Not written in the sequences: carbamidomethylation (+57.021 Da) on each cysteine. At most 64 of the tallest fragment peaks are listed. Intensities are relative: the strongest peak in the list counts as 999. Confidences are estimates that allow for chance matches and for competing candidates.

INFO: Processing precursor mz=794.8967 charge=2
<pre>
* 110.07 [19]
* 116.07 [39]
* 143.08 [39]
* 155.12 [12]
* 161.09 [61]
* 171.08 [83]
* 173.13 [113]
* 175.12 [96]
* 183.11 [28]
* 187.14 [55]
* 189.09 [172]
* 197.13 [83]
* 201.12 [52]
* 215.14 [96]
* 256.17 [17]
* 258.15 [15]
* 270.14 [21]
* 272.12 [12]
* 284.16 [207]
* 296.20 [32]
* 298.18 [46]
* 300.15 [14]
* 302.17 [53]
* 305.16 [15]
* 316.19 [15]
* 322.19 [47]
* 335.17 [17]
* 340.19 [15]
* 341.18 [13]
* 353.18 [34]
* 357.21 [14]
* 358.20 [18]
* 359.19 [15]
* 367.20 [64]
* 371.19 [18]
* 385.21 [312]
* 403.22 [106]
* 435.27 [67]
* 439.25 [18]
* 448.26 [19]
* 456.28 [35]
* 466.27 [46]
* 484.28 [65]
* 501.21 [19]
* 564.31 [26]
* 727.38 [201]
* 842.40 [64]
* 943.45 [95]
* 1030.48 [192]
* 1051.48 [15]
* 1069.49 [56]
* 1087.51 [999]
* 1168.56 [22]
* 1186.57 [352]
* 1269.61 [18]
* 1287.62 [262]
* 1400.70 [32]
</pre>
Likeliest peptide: STLTVGSTDYEIFR [very strong]
Mods: none
Formula: C70H109N17O25
Calculated monoisotopic mass: 1587.7781 Da
Share of listed intensity explained: 88%
Bonds covered: 12 of 13
Measured neutral mass: 1587.779 Da
Residues the ladder does not order: S1-T2
Ion assignments: 1087.51 is y9; 1186.57 is y10; 385.21 is b4-H2O; 1287.62 is y11; 284.16 is b3-H2O; 727.38 is y5; 1030.48 is y8; 189.09 is b2; 173.13 is int TV-CO; 403.22 is b4; 175.12 is y1; 215.14 is int TL; 943.45 is y7; 171.08 is b2-H2O; 197.13 is int TL-H2O; 435.27 is y3; 484.28 is b5-H2O; 842.40 is y6; 161.09 is a2; 1069.49 is y9-H2O; 187.14 is int TL-CO; 302.17 is b3; 201.12 is int TV; 322.19 is y2; 298.18 is int TLT-H2O; 1400.70 is y12; 183.11 is int TV-H2O; 564.31 is y4; 1168.56 is y10-H2O; 1269.61 is y11-H2O; 258.15 is int TVG; 316.19 is int TLT; 305.16 is y2-NH3

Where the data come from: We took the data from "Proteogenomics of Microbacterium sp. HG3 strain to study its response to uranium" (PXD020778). Taxonomy: Microbacterium sp. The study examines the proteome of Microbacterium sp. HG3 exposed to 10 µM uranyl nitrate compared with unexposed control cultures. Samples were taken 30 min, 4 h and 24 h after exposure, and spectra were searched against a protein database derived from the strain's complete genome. Sample conditions: strain: HG3. Proteins were subjected to digestion with trypsin. Note that the instrument was Q Exactive HF.